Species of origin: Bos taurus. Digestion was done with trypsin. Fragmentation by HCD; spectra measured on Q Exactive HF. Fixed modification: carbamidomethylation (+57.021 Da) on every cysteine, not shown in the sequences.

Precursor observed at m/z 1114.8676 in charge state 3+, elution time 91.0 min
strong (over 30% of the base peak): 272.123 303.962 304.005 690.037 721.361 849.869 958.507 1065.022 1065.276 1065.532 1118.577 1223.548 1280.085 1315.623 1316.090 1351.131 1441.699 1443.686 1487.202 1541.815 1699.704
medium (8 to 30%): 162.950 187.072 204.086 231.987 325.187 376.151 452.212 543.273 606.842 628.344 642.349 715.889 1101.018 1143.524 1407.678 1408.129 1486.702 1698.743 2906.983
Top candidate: EAAVSALAALCSEYHAQEPGEAEAAAQEELVK (0.90)
PTMs: only the fixed ones
Theoretical neutral mass: 3341.5722 Da
Mass error: +2.6 ppm
Intensity explained: 35%
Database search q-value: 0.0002
Protein match: Tubulin-specific chaperone D (TBCD, Q28205)
Position in protein: 734-765
Peaks accounted for:
272.123,b3
642.349,b7
721.361,y14++
958.507,y9
1143.524,y21++
1223.548,y22++
1280.085,y23++
1315.623,y24++
1351.131,y25++
1407.678,y26++
1441.699,y14
1486.702,y28++
1487.202,y28++ 13C